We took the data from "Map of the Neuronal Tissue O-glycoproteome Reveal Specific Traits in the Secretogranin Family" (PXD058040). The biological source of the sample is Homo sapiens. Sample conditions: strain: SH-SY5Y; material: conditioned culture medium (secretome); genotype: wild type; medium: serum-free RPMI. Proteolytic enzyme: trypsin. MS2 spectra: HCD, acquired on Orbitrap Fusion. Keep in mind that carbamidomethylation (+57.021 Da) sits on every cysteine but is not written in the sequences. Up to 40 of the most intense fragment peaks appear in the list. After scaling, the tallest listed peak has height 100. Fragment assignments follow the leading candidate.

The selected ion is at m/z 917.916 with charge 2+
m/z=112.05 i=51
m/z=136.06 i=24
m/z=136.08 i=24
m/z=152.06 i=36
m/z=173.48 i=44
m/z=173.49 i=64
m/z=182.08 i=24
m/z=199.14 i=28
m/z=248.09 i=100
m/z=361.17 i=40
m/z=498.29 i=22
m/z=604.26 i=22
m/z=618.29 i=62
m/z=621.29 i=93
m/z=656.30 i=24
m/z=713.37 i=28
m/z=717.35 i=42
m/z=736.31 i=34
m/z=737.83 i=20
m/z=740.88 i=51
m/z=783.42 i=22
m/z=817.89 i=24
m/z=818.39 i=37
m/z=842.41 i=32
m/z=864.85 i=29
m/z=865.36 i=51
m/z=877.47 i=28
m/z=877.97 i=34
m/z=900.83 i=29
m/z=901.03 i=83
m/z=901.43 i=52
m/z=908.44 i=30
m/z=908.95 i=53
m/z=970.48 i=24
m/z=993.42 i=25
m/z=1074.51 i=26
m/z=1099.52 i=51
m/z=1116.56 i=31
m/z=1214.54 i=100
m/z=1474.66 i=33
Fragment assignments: 136.08 -> Y immonium; 248.09 -> y2; 361.17 -> y3; 604.26 -> y5-17; 621.29 -> y5; 713.37 -> b6; 736.31 -> y6; 842.41 -> b7; 865.36 -> y7; 970.48 -> b8; 993.42 -> y8; 1099.52 -> b9; 1214.54 -> b10; 1474.66 -> b12
First choice: IIEVEEEQEDPYLND
Match confidence: 0.99
Also possible: none
Elemental formula: C79H119N17O33
Theoretical neutral mass: 1833.8156 Da
Bond coverage: 7 of 14
Protein: Fibulin-1 (FBLN1, P23142)
Location: 164-178
Protein's organism: Homo sapiens
Precursor neutral mass: 1833.817 Da
Residues whose order the peaks leave open: I1-E6, P11-Y12, N14-D15